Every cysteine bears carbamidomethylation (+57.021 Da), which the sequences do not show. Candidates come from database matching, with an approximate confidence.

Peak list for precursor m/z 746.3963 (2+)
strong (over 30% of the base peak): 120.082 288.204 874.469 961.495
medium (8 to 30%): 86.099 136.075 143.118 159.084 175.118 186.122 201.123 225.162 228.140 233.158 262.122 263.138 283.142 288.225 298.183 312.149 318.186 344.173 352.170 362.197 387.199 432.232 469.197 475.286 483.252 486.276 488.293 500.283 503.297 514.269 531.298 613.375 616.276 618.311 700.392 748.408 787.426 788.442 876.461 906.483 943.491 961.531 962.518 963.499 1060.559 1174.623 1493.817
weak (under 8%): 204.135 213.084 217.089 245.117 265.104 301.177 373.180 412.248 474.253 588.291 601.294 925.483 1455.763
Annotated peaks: y1+ = 175.118, y2+ = 288.204, y4+ = 500.283, y5+ = 613.375, y6+ = 700.392, y7+ = 787.426, y8+ = 874.469, y9+ = 961.495, y10+ = 1060.559, y11+ = 1174.623, b3+ = 318.186, b4+ = 432.232, b5+ = 531.298, y4-NH3+ = 483.252, y9-H2O+ = 943.491, b5-NH3+ = 514.269, b6-NH3+ = 601.294, a2+ = 143.118, a5+ = 503.297, int. SL = 201.123, L/I immonium = 86.099, F immonium = 120.082
What it could be: {"GLFNVSSSSLPDLR": "near certain, 99%"}
Mass error: +3.4 ppm | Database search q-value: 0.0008 | Measured neutral mass: 1490.778 Da | Residues whose order the peaks leave open: G1-F3, P11-D12

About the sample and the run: The sample was obtained from Schistosoma haematobium. Experimental condition: run type: fraction series; strain: Egyptian strain; extract: OFFGEL fraction, trypsin digest; fraction: 11. Protease used: trypsin. MS instrument: TripleTOF 5600.